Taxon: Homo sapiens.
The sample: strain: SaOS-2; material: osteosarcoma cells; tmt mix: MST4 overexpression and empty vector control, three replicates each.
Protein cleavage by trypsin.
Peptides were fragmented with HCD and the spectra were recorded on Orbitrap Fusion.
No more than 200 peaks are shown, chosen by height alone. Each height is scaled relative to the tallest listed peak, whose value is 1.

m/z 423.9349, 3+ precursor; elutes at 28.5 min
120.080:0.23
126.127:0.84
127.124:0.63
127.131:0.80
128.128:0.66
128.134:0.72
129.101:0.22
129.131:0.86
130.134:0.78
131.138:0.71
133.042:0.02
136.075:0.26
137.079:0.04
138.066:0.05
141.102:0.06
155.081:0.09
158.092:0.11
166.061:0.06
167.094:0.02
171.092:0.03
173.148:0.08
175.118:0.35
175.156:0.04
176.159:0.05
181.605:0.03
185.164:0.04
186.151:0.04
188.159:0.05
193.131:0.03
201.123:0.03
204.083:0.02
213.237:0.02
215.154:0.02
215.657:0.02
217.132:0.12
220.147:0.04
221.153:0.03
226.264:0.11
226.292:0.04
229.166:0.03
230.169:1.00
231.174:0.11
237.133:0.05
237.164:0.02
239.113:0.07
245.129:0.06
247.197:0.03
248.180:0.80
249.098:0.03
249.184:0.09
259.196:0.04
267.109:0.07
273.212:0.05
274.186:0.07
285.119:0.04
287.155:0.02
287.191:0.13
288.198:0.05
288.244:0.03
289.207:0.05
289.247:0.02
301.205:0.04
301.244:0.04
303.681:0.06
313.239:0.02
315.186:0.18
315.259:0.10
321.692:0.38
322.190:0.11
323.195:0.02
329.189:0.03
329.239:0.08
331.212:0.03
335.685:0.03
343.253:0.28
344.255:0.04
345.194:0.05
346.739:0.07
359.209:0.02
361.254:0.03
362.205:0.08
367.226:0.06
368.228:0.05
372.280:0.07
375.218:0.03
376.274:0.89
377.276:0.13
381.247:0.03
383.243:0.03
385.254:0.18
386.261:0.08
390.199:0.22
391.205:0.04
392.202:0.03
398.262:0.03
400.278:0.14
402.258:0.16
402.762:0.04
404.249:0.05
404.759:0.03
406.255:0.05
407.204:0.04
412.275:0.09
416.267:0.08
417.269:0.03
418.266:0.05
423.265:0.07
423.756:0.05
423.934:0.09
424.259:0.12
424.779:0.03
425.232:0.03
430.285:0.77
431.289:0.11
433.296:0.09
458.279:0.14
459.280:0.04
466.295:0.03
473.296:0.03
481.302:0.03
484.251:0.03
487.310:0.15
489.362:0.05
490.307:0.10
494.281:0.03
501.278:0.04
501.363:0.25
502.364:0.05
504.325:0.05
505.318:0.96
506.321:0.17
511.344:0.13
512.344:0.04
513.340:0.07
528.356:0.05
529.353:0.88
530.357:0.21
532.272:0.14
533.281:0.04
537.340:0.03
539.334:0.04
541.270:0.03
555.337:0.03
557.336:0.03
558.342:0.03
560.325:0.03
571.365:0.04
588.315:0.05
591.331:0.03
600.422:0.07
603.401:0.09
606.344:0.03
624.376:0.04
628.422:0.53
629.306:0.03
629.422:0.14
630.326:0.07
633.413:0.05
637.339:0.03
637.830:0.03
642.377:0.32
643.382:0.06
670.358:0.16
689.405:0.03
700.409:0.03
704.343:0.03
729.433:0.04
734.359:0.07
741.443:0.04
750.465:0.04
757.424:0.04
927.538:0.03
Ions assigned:
y1 +K(tmt)	376.27
y2 +E	505.32
y3 +H	642.38
y3 2+	321.69
y4 +V	741.44
y6 +SV	927.54
b1 +(tmt)-L	343.25
b2 +S	430.29
b3 +V	529.35
b4 +V	628.42
b5 2+ +H	383.24
y2-H2O	487.31
b2-H2O	412.28
b3-H2O	511.34
a1	315.26
a3	501.36
precursor 3+	423.93
VH internal	237.13
HE-CO internal	239.11
HE-H2O internal	249.10
HE internal	267.11
cleaved tag	230.17
reporter ion	126.13
reporter ion	127.12
reporter ion	127.13
reporter ion	128.13
reporter ion	128.13
reporter ion	129.13
reporter ion	130.13
reporter ion	131.14
cleaved tag iso1	231.17
y3 2+ iso1	322.19
b1 iso1	344.26
y1 iso1	377.28
b2 iso1	431.29
a3 iso1	502.36
y2 iso1	506.32
b3-H2O iso1	512.34
b3 iso1	530.36
b4 iso1	629.42
y3 iso1	643.38
Match: (tmt)-LSVVHEK(tmt)
Confidence: secure, 99%
Modified residues: a TMT 6/10/11-plex tag on the N-terminus and a TMT 6/10/11-plex tag on K7
Elemental formula: C52[13C]8H102N12[15N]2O15
Calculated mass: 1268.7858 Da
Cleavages seen: 6 of 6
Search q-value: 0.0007
Neutral mass: 1268.783 Da